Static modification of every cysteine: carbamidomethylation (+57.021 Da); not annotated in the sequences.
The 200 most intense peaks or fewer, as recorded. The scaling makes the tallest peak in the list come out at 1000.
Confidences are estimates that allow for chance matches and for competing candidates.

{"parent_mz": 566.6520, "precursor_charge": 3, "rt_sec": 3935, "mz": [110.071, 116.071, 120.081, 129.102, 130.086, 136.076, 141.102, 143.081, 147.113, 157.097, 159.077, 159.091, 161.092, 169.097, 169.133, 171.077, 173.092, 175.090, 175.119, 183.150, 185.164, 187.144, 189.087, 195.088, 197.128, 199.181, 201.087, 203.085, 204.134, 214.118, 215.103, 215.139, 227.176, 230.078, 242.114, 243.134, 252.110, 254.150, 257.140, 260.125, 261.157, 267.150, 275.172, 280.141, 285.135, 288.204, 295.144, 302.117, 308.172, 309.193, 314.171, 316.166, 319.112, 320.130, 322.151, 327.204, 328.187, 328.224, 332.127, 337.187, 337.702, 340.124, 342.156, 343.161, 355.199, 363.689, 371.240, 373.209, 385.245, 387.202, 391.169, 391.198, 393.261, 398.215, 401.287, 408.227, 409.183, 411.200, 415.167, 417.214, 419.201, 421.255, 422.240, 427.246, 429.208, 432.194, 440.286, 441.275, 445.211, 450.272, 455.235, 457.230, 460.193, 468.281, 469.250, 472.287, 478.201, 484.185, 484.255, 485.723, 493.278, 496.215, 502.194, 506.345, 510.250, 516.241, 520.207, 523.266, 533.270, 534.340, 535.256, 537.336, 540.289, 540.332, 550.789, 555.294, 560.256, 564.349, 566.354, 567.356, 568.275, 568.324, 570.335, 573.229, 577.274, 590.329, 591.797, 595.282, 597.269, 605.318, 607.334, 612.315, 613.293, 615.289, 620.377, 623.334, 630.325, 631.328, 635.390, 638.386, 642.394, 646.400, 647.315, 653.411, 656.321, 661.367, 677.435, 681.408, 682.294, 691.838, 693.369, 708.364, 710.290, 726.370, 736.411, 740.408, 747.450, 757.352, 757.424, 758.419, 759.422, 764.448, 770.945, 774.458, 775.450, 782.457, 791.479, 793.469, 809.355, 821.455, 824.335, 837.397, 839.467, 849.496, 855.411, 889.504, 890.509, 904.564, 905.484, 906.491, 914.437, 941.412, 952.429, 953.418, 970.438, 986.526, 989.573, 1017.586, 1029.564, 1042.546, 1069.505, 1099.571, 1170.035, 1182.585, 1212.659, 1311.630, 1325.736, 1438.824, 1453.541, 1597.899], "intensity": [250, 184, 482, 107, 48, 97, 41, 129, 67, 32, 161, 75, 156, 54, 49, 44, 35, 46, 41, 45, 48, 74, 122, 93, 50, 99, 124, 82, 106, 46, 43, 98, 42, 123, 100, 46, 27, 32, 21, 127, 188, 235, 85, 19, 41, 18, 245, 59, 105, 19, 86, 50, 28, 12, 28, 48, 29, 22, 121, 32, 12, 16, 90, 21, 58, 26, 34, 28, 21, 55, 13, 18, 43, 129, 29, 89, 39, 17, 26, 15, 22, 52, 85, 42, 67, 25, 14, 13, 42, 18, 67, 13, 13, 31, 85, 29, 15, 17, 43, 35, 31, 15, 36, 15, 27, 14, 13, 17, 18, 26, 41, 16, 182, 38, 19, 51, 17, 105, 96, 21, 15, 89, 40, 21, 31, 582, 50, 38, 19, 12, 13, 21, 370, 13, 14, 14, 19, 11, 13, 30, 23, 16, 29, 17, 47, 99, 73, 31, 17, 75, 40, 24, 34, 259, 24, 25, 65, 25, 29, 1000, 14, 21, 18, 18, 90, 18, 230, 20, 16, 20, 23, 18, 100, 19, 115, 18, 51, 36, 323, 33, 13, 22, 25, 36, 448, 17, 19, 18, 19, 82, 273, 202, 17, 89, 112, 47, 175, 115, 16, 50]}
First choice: TGTLLIGHFPAPAFAGK - firm, 99%
Mods: none
Theoretical neutral mass: 1696.9301 Da
Error: +2.4 ppm
Explained intensity: 37%
Bond coverage: 15 of 16
Order taken from the database: T1-G2
Peaks accounted for:
ion	m/z
y(8)	758.419
y(6)	590.329
immonium F	120.081
y(9)	905.484
immonium H	110.071
y(11)	1099.571
y(13)	1325.736
b(2)	159.077
b(3)	260.125
y(14)	1438.824
y(12)	1212.659
y(1)-H2O	129.102
y(2)	204.134
internal-IGH	308.172
b(3)-H2O	242.114
y(7)	661.367
internal-GHF	342.156
b(8)-H2O	775.450
y(3)	275.172
y(4)	422.240
y(10)	1042.546
y(1)	147.113
b(4)-H2O	355.199
internal-APAF	387.202
internal-LIGH	421.255
internal-PAPAFA	555.294
internal-FPA	316.166
y(1)-NH3	130.086
internal-PAPAF	484.255
y(9) M+1	906.491
internal-PAPA	337.187
b(5)-H2O	468.281
y(5)	493.278
b(7)-H2O	638.386
b(4)	373.209
internal-TLL	328.224
internal-GTLL	385.245
internal-GHF M+1	343.161
y(8) M+1	759.422

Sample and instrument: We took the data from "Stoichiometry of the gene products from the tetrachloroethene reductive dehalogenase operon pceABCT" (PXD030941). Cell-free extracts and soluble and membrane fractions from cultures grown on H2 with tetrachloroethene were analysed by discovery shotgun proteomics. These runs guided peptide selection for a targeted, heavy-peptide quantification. The proteins were cleaved with trypsin. Run on Orbitrap Exploris 480.